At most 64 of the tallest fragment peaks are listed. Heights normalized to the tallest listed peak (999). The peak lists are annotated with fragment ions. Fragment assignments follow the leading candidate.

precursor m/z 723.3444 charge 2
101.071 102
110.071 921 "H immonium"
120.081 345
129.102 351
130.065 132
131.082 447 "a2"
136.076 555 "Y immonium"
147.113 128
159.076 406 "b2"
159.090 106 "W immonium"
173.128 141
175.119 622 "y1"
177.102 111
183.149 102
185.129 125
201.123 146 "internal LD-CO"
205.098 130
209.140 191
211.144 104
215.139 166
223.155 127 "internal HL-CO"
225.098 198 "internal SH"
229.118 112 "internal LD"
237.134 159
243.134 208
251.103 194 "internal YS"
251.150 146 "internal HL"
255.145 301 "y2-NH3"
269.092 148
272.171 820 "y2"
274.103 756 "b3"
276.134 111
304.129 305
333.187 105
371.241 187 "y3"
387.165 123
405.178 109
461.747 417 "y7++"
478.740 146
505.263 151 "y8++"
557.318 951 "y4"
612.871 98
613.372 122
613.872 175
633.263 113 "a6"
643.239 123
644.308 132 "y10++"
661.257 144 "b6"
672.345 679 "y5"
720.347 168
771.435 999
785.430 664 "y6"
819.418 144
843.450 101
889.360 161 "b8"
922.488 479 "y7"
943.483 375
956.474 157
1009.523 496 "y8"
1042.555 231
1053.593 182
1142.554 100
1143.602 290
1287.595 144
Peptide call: SADYSHLDWVPR
How sure: 99%
Chemical formula: C65H92N18O20
Theoretical neutral mass: 1444.6735 Da
Error: +0.5 ppm
Bonds covered: 10 of 11
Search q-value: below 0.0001
Neutral mass: 1444.674 Da

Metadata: The peptides result from digestion with trypsin. Acquired on Q Exactive.